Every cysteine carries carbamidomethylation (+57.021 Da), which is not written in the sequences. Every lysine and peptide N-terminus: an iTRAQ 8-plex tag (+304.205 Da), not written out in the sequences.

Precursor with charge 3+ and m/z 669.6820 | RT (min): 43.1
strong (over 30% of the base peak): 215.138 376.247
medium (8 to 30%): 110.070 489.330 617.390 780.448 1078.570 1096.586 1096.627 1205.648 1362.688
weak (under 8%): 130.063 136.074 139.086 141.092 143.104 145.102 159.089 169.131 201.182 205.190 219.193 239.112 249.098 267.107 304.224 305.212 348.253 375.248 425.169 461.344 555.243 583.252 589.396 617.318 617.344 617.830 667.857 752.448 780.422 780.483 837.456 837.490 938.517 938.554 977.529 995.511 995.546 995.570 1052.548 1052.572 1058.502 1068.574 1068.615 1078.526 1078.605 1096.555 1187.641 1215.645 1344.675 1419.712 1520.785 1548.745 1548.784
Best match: AIQYGTGTHEWMLPV, 99%
Error: +0.2 ppm
Explained intensity: 70%
Bonds covered: 11 of 14
Source protein: Branched-chain-amino-acid aminotransferase (BCAT2, A0ABI8AA92)
Residues the ladder does not order: G5-T6, M12-L13, P14-V15
Matched peaks:
215.138  y2
376.247  b1
489.330  b2
617.390  b3
780.448  b4
938.517  b6
995.546  b7
1096.586  b8
617.318  b9^2
1362.688  b10
1548.784  b11
977.529  b7-18
1078.570  b8-18
1215.645  b9-18
1344.675  b10-18
348.253  a1
589.396  a3
239.112  int(TH)
249.098  int(HE-18)
267.107  int(HE)
110.070  Imm-H
136.074  Imm-Y
159.089  Imm-W
305.212  whole tag

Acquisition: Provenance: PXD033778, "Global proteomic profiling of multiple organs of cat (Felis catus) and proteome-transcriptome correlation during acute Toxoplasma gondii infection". The sample analysed here came from Felis catus. Experimental condition: time: 7 days post-infection. Cleavage enzyme: trypsin. What were the spectra measured on? TripleTOF 5600.